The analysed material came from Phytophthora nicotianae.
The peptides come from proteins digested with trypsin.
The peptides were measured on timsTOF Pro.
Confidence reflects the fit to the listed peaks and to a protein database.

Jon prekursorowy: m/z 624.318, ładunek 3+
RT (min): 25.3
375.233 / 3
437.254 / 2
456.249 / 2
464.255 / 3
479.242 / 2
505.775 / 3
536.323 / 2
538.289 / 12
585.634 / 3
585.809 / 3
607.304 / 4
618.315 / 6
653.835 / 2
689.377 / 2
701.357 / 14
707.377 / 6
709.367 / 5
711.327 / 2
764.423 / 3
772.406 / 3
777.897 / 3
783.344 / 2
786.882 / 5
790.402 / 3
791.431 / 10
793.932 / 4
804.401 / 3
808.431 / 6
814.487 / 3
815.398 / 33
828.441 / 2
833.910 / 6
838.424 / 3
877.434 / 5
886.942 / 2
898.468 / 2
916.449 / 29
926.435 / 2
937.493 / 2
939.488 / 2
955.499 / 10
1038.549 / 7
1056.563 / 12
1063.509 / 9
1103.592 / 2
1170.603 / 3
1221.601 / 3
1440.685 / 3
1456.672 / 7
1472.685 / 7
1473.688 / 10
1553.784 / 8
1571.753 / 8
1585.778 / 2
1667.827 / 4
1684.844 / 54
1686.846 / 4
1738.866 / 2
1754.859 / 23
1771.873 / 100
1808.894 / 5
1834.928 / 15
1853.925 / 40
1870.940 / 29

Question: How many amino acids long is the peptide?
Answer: Residues: 16.

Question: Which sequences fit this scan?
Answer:
1. VSLVHNGTFTNYYEVK (0.99)

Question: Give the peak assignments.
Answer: {"y3": 375.233, "int SLVH": 437.254, "b5": 536.323, "y4": 538.289, "b11^2": 585.809, "precursor-H2O^3": 618.315, "b7-H2O": 689.377, "y5": 701.357, "b7": 707.377, "b8": 808.431, "y6": 815.398, "y14-H2O^2": 833.910, "y15-H2O^2": 877.434, "y7": 916.449, "b9-H2O": 937.493, "b9": 955.499, "b10-H2O": 1038.549, "b10": 1056.563, "y8": 1063.509, "b11": 1170.603, "y10": 1221.601, "y12": 1472.685, "y12 M+1": 1473.688, "y13": 1571.753, "y14-NH3": 1667.827, "y14": 1684.844, "y15-NH3": 1754.859, "y15": 1771.873, "precursor": 1870.940}

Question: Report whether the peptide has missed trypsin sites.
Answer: None.

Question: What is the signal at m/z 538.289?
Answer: The annotation at m/z 538.289 is y4, which stands for the last 4 residues (YEVK), charge 1+.

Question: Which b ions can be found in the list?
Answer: b5, b7, b8, b9, b10 and b11.